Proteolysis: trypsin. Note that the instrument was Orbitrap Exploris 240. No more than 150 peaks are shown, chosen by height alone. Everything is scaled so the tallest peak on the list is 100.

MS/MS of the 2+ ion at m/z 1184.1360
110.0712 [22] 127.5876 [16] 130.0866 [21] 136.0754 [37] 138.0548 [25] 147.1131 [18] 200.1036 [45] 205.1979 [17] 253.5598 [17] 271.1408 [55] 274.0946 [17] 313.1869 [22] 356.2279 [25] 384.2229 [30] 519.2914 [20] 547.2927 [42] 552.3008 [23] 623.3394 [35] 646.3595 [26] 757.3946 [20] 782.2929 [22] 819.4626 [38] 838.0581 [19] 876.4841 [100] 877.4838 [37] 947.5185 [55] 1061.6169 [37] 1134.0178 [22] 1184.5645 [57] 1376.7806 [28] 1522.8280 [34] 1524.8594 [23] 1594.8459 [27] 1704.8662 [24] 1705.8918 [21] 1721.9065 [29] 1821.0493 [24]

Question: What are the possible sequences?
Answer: AGAALYVQAFDSLLAGPVAEYLK - 99%

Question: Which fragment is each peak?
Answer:
mz,ion
130.0866,y1-17
136.0754,imm Y
147.1131,y1
200.1036,b3
271.1408,b4
313.1869,internal GAAL
356.2279,a5
384.2229,b5
519.2914,a6
547.2927,b6
552.3008,y4
623.3394,y5
646.3595,b7
757.3946,b8-17
819.4626,y7
876.4841,y8
877.4838,y8 iso1
947.5185,y9
1522.8280,y14
1704.8662,y16-17
1721.9065,y16

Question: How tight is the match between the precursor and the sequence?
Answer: Calc. m/z 1184.1334, error +2.2 ppm.

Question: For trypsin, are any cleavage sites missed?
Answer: None.